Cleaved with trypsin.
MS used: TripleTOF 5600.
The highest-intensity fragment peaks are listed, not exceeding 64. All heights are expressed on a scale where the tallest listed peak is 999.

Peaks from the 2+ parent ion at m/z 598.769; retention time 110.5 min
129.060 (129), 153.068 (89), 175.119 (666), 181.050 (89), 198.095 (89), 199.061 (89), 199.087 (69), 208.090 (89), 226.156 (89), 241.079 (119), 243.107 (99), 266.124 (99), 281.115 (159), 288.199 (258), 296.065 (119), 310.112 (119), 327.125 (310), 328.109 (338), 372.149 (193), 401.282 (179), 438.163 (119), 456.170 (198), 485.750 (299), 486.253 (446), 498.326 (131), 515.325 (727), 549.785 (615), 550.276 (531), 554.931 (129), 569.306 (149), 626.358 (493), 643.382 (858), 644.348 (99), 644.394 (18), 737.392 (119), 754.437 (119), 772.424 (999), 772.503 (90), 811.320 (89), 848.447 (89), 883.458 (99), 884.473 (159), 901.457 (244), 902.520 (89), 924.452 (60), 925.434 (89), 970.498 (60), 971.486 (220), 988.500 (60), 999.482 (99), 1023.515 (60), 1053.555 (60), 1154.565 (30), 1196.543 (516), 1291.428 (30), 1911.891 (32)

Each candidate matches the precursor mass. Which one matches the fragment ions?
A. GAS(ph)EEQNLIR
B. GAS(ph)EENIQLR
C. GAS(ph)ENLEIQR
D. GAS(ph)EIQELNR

A, that is, GAS(ph)EEQNLIR.

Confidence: confident, 99%
Ions assigned:
mz,ion
175.12,y1
243.11,int. QN
288.20,y2
296.07,b3
327.13,b4-H3PO4
372.15,int. EQN
401.28,y3
456.17,b5-H3PO4
485.75,y8-H3PO4 2+
515.33,y4
549.79,precursor-H3PO4 2+
626.36,y5-NH3
643.38,y5
772.42,y6
883.46,y7-H2O
901.46,y7
924.45,b9-H3PO4
970.50,y8-H3PO4